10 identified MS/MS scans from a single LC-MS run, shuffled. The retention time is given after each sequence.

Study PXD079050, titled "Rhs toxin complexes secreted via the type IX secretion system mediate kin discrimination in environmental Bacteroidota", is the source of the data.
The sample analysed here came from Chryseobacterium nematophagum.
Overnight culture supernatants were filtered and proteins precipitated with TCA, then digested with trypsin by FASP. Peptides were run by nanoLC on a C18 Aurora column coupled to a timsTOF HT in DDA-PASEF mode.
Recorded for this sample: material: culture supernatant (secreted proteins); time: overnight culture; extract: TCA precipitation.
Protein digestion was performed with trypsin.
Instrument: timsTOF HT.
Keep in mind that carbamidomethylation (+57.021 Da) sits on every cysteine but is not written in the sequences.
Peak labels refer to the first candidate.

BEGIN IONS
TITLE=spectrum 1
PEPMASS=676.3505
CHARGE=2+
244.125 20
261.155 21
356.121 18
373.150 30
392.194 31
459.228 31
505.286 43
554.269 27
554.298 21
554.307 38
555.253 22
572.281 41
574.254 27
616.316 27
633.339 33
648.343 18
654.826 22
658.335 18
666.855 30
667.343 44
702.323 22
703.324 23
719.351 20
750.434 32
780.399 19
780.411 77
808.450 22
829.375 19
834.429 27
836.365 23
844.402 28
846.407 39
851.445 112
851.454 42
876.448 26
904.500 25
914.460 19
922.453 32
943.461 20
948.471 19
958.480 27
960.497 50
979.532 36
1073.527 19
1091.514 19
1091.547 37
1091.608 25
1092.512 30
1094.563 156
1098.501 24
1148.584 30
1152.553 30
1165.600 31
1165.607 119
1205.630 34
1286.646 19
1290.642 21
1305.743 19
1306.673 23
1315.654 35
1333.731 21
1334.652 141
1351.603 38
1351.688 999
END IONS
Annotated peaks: {"y(2) +NK": 261.155, "y(3) +M": 392.194, "y(4) +L": 505.286, "y(5) +Q": 633.339, "y(6) +F": 780.411, "y(7) +A": 851.445, "y(8) +K": 979.532, "y(9) +D": 1094.563, "y(10) +A": 1165.607, "b(3) +WAD": 373.150, "b(5) +KA": 572.281, "b(6) +F": 719.351, "b(8) +QL": 960.497, "b(9) +M": 1091.547, "y(2)-NH3": 244.125, "y(5)-NH3": 616.316, "y(7)-NH3": 834.429, "y(10)-NH3": 1148.584, "b(5)-H2O": 554.269, "b(5)-NH3": 555.253, "b(6)-NH3": 702.323, "b(8)-NH3": 943.461, "b(9)-H2O": 1073.527, "prec-H2O²⁺": 667.343, "prec": 1351.688}
Candidate: WADKAFQLMNK - 99%
tR = 36.1 min

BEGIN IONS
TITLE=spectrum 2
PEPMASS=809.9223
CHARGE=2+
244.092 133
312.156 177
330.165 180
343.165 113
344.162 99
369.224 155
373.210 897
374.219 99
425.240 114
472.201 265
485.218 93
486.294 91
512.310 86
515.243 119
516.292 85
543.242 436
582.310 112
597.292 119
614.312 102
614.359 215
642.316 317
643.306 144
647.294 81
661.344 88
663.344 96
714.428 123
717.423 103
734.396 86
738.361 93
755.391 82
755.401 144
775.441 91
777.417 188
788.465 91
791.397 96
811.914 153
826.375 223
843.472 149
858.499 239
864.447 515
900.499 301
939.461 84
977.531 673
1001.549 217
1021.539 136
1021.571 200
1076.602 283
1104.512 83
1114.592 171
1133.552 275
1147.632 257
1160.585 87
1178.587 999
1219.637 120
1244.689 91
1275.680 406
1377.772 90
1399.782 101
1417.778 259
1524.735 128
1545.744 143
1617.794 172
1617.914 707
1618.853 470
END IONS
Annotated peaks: {"y(3) +PEK": 373.210, "y(4) +I": 486.294, "y(6) +QY": 777.417, "y(7) +S": 864.447, "y(8) +L": 977.531, "y(9) +V": 1076.602, "y(10) +A": 1147.632, "b(2) +NE": 244.092, "b(3) +V": 343.165, "b(4) +E": 472.201, "b(5) +A": 543.242, "b(6) +V": 642.316, "b(7) +L": 755.391, "b(10) +SQY": 1133.552, "b(7)-NH3": 738.361, "a(6)": 614.312}
Candidate: NEVEAVLSQYIPEK - 99%
tR = 51.2 min

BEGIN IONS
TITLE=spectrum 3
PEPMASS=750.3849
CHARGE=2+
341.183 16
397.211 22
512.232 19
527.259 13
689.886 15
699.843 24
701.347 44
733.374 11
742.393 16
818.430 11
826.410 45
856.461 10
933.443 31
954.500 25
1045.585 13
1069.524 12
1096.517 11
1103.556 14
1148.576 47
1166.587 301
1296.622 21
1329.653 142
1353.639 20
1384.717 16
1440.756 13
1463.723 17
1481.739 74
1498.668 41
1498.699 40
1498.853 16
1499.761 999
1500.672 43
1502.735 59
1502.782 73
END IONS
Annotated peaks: {"y(3) +YSK": 397.211, "y(4) +D": 512.232, "y(6) +WK": 826.410, "y(7) +K": 954.500, "y(8) +D": 1069.524, "y(9) +P": 1166.587, "y(10) +Y": 1329.653, "b(9)": 1103.556, "b(11) +YS": 1353.639, "y(9)-H2O": 1148.576, "prec": 1499.761, "PDK internal": 341.183, "PDKW internal": 527.259}
Candidate: VAYPDKWKDYSK - 99%
tR = 25.4 min

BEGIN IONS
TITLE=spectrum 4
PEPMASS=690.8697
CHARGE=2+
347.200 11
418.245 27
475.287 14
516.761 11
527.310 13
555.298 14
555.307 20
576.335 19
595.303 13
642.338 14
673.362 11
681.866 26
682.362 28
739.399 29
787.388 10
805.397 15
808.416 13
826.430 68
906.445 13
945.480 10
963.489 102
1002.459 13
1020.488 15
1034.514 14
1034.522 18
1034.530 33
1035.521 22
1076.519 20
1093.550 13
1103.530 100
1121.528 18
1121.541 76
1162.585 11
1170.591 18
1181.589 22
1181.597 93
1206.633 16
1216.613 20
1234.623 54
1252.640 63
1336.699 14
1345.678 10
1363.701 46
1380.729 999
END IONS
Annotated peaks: {"y(4)": 475.287, "y(5) +T": 576.335, "y(6) +Y": 739.399, "y(7) +S": 826.430, "y(8) +H": 963.489, "y(9) +A": 1034.530, "y(10) +F": 1181.597, "y(11) +A": 1252.640, "b(4)": 418.245, "b(5) +H": 555.307, "b(6) +S": 642.338, "b(7) +Y": 805.397, "b(8) +T": 906.445, "b(9) +N": 1020.488, "b(10) +T": 1121.541, "b(11) +L": 1234.623, "y(7)-H2O": 808.416, "y(8)-H2O": 945.480, "b(7)-H2O": 787.388, "b(10)-H2O": 1103.530, "b(11)-H2O": 1216.613, "a(5)": 527.310, "a(10)": 1093.550, "a(11)": 1206.633, "prec-H2O²⁺": 681.866, "prec-NH3²⁺": 682.362, "prec": 1380.729}
Candidate: KAFAHSYTNTLK - 99%
tR = 20.1 min

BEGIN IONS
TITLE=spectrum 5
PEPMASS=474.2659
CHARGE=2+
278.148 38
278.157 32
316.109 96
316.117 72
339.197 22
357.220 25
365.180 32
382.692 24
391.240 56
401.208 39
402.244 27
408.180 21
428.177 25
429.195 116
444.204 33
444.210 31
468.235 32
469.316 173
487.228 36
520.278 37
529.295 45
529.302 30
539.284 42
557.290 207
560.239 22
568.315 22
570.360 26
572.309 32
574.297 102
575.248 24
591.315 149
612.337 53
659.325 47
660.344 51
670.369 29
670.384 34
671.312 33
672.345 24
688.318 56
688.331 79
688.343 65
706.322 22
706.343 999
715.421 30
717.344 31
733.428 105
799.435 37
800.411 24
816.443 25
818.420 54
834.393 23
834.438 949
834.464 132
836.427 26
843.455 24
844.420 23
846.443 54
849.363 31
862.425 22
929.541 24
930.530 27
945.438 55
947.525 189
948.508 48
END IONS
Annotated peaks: {"y(2) +MK": 278.157, "y(3) +I": 391.240, "y(4) +E": 520.278, "y(5) +A": 591.315, "y(6) +D": 706.343, "y(7) +K": 834.438, "b(3) +IKD": 357.220, "b(5) +AE": 557.290, "b(6) +I": 670.384, "b(7)²⁺ +M": 401.208, "y(5)-NH3": 574.297, "y(6)-H2O": 688.331, "y(7)-H2O": 816.443, "b(3)-H2O": 339.197, "b(5)-H2O": 539.284, "a(5)": 529.295, "prec": 947.525, "DAEI internal": 429.195, "KDAE internal": 444.210}
Candidate: IKDAEIMK - 99%
tR = 20.5 min

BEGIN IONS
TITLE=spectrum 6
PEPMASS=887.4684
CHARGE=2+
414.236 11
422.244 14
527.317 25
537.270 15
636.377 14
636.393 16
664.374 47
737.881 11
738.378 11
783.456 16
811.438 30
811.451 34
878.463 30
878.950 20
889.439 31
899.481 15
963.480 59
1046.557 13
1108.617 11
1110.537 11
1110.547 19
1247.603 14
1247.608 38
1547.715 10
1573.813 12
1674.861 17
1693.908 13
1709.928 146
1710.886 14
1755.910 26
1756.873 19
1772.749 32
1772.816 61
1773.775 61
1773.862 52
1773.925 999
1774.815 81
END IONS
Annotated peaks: {"y(3) +M[+15.9949]KK": 422.244, "y(4) +D": 537.270, "y(8)": 963.480, "y(9) +F": 1110.547, "y(10) +H": 1247.608, "y(12)²⁺ +NI": 737.881, "y(13) +V": 1573.813, "y(14) +T": 1674.861, "b(4)": 414.236, "b(5) +I": 527.317, "b(6) +H": 664.374, "b(7) +F": 811.451, "b(10) +PTV": 1108.617, "y(8)-CH4SO": 899.481, "y(9)-CH4SO": 1046.557, "a(7)": 783.456, "prec-H2O²⁺": 878.463, "prec-NH3²⁺": 878.950, "prec": 1773.925, "y(12)²⁺ iso1": 738.378}
Candidate: VTVNIHFPTVEDM[+15.9949]KK - 99%
tR = 35.9 min

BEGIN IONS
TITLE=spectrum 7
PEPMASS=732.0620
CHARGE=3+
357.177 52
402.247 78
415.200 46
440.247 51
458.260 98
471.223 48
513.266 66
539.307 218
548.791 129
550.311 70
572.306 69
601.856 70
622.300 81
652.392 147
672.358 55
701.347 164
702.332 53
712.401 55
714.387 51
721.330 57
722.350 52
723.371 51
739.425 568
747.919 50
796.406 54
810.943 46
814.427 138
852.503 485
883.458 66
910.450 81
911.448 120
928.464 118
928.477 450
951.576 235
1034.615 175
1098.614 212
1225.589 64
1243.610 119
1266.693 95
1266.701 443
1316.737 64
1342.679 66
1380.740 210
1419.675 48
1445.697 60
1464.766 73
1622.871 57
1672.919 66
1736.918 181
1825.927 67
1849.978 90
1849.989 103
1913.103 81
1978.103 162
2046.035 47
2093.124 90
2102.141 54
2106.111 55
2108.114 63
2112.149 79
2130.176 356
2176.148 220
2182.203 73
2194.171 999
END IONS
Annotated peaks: {"y(3) +INR": 402.247, "y(4) +H": 539.307, "y(5) +L": 652.392, "y(6) +S": 739.425, "y(7) +I": 852.503, "y(8) +V": 951.576, "y(9) +M[+15.9949]": 1098.614, "y(11) +PA": 1266.701, "y(12) +N": 1380.740, "y(14) +EL": 1622.871, "y(15) +N": 1736.918, "y(16) +I": 1849.989, "y(17) +K": 1978.103, "y(18) +D": 2093.124, "b(4)": 458.260, "b(5) +N": 572.306, "b(6) +E": 701.347, "b(7) +L": 814.427, "b(8) +N": 928.477, "b(9)²⁺ +P": 513.266, "b(10)²⁺ +A": 548.791, "b(11) +M[+15.9949]": 1243.610, "b(11)²⁺": 622.300, "b(12) +V": 1342.679, "y(9)-CH4SO": 1034.615, "y(15)-CH4SO": 1672.919, "b(4)-H2O": 440.247, "b(8)-H2O": 910.450, "b(8)-NH3": 911.448, "b(11)-H2O": 1225.589, "prec": 2194.171, "INE internal": 357.177, "PAM[+15.9949]V internal": 415.200, "NELN internal": 471.223}
Candidate: TDKINELNPAM[+15.9949]VISLHINR - 99%
tR = 43.8 min

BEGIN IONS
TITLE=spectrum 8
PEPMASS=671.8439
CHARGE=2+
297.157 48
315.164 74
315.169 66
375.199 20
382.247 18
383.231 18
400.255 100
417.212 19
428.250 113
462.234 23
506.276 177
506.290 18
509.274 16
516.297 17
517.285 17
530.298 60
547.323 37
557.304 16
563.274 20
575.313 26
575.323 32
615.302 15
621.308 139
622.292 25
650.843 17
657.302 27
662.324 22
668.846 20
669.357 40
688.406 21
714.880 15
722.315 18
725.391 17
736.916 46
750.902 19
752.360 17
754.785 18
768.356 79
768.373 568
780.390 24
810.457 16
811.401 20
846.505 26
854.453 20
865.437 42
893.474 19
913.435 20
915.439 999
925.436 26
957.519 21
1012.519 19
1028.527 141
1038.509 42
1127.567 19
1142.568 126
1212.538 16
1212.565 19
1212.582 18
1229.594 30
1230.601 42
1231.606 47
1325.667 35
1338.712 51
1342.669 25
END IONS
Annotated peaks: {"y(4)": 506.276, "y(5) +D": 621.308, "y(6) +F": 768.373, "y(7) +F": 915.439, "y(8) +I": 1028.527, "y(9) +N": 1142.568, "y(10) +S": 1229.594, "y(10)²⁺": 615.302, "b(3) +ISN": 315.164, "b(4) +I": 428.250, "b(5) +F": 575.323, "y(9)-NH3²⁺": 563.274, "y(10)-NH3": 1212.565, "b(3)-H2O": 297.157, "b(5)-H2O": 557.304, "a(4)": 400.255, "a(5)": 547.323, "SNIF internal": 462.234, "y(10) iso1": 1230.601, "y(10) iso2": 1231.606}
Candidate: ISNIFFDSMLR - 99%
tR = 54.6 min

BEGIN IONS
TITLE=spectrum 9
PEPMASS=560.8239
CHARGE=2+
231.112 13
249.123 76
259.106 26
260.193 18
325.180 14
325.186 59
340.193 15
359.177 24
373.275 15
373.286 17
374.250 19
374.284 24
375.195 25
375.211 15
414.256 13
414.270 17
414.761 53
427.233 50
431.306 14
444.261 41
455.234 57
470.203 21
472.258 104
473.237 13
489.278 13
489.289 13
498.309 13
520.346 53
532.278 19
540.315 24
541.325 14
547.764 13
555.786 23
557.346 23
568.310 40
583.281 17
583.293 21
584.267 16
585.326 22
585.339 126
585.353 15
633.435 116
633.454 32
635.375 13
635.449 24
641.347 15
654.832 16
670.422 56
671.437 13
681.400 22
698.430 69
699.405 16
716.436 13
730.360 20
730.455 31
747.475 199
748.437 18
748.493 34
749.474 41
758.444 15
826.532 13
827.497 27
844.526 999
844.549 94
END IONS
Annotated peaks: {"y(2) +IK": 260.193, "y(3) +L": 373.286, "y(4) +F": 520.346, "y(5) +L": 633.435, "y(6) +N": 747.475, "y(7) +P": 844.526, "y(6)-NH3": 730.455, "y(7)-NH3": 827.497, "y(7)-NH3²⁺": 414.256, "b(2)-H2O": 259.106, "b(4)-H2O": 470.203, "b(5)-H2O": 583.293, "b(5)-NH3": 584.267, "b(6)-H2O": 730.360, "a(2)": 249.123, "PNL internal": 325.186, "PNLFL internal": 585.339}
Candidate: EFPNLFLIK - 99%
tR = 56.6 min

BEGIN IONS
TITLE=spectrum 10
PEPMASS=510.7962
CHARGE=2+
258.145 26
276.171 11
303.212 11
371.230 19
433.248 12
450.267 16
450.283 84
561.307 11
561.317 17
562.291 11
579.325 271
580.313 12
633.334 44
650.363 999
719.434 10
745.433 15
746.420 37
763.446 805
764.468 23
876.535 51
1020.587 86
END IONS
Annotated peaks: {"y(2) +KR": 303.212, "y(3) +F": 450.283, "y(4) +E": 579.325, "y(5) +A": 650.363, "y(6) +I": 763.446, "y(7) +I": 876.535, "b(3) +SGI": 258.145, "b(4) +I": 371.230, "y(4)-H2O": 561.317, "y(4)-NH3": 562.291, "y(5)-NH3": 633.334, "y(6)-H2O": 745.433, "y(6)-NH3": 746.420, "prec": 1020.587, "FK internal": 276.171}
Candidate: SGIIAEFKR - 99%
tR = 29.0 min